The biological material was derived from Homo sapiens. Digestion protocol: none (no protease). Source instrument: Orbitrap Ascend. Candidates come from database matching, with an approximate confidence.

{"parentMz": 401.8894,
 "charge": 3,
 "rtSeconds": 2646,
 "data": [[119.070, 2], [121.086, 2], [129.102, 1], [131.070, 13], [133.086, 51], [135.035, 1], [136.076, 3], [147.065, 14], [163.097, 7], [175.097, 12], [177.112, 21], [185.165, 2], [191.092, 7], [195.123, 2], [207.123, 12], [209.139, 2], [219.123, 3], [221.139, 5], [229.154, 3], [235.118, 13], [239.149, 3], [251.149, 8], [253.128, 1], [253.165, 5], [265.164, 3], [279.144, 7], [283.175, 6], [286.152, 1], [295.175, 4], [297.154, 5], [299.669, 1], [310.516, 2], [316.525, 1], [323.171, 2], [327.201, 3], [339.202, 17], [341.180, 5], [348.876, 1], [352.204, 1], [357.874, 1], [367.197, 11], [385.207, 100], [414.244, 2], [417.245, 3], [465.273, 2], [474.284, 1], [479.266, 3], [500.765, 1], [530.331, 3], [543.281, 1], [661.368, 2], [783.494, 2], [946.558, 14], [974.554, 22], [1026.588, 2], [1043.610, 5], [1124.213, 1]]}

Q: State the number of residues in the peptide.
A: It contains 9 residues.

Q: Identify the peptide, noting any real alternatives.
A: REKEMLERL
Conf.: very high

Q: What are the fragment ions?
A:
* 417.245 = y3
* 530.331 = y4
* 661.368 = y5
* 286.152 = b2
* 414.244 = b3
* 543.281 = b4
* 385.207 = b6-H2O(2+)

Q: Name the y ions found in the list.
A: y3, y4 and y5.

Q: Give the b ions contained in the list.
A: b2, b3 and b4.